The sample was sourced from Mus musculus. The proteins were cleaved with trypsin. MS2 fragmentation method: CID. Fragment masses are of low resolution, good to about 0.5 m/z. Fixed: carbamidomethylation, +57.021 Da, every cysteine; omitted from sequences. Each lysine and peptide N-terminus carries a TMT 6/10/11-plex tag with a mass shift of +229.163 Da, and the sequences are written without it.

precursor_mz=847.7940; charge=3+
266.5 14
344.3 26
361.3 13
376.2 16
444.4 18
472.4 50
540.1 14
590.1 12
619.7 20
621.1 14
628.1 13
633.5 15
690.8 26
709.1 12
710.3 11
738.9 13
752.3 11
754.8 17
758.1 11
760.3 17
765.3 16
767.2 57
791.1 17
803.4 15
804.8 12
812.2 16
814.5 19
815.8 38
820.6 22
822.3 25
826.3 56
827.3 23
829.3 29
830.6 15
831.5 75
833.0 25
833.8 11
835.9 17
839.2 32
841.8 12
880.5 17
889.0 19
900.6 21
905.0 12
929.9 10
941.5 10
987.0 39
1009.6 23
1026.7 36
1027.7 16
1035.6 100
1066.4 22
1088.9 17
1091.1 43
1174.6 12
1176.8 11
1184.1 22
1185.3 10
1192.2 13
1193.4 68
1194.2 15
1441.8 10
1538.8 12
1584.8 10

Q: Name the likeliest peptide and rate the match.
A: NQPPVDEGATGASQSLLDRK (0.99)

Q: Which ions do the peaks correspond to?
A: 1035.6 -> y18++, 831.5 -> y14++, 767.2 -> y13++, 826.3 -> b15-H2O++, 472.4 -> b2, 987.0 -> y17++, 1026.7 -> y18-H2O++, 344.3 -> b1, 1009.6 -> b7, 889.0 -> y15++, 444.4 -> a2, 880.5 -> b6, 1088.9 -> y7, 376.2 -> y1, 765.3 -> b5, 841.8 -> precursor-H2O+++, 758.1 -> y13-H2O++